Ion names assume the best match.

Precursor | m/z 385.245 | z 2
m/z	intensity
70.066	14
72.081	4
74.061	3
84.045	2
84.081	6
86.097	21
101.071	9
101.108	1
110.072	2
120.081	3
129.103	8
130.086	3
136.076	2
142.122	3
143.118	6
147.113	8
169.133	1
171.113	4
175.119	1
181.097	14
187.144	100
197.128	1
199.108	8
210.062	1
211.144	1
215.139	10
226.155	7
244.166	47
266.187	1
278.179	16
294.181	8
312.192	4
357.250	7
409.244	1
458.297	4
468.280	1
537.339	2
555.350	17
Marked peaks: 147.113 [y1], 244.166 [y2], 357.250 [y3], 458.297 [y4], 555.350 [y5], 278.179 [y5^2], 215.139 [b2], 312.192 [b3], 129.103 [y1-H2O], 130.086 [y1-NH3], 226.155 [y2-H2O], 537.339 [y5-H2O], 197.128 [b2-H2O], 294.181 [b3-H2O], 74.061 [a1], 187.144 [a2], 171.113 [int(PT-CO)], 181.097 [int(PT-H2O)], 199.108 [int(PT)], 211.144 [int(LP)], 409.244 [int(PTLP)], 70.066 [immonium P], 84.081 [immonium K-NH3], 86.097 [immonium L/I], 101.108 [immonium K]
Proposed sequence: TLPTLPK
ID confidence: secure
PTMs: none
Calculated mass: 768.4745 Da
Explained intensity: 90%
Protein match: Apoptosis-linked gene 2-interacting protein X 1 (alx-1, P34552)
Residues: 334-340
Neutral mass: 768.475 Da

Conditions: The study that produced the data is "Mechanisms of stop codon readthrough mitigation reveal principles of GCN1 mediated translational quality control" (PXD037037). Species listed for the study: Caenorhabditis elegans and Homo sapiens. The proteins were cleaved with trypsin. Instrument used: Q Exactive HF. Fragmentation used: HCD.